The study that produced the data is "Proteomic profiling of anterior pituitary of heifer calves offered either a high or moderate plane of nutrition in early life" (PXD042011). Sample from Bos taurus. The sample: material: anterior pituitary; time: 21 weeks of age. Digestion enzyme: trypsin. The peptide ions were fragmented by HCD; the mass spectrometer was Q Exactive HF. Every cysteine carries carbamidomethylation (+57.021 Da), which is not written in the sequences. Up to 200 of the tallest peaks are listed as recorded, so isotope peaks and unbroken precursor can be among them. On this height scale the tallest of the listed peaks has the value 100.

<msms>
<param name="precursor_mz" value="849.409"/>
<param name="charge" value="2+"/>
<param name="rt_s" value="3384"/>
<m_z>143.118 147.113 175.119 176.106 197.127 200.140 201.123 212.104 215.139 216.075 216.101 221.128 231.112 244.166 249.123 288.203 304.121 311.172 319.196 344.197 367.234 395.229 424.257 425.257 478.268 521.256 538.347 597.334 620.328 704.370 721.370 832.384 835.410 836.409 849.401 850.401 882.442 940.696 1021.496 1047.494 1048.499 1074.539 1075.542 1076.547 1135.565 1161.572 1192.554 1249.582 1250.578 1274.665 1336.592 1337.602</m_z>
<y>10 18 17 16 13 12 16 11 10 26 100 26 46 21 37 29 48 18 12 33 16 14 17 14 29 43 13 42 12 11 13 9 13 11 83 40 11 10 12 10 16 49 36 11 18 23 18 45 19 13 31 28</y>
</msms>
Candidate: FTLSGGNWNTVSDTAK, 0.99
Matched intensity: 36%
From protein: Ribosomal protein S6 kinase (RPS6KA1, A0AAA9SJ92)
Location: 667-682
Protein's organism: Bos taurus
Observed mass: 1696.803 Da
Order not shown by the fragments: F1-T2, G6-N7, S12-D13, T14-A15
Fragment matches: y1 147.113; y2-H2O 200.140; y2-NH3 201.123; a2 221.128; b2-H2O 231.112; b2 249.123; y3 319.196; b3-H2O 344.197; y5 521.256; y6 620.328; y7 721.370; y8 835.410; y8 iso1 836.409; y9 1021.496; y11 1192.554; y12 1249.582; y12 iso1 1250.578; y13 1336.592; y13 iso1 1337.602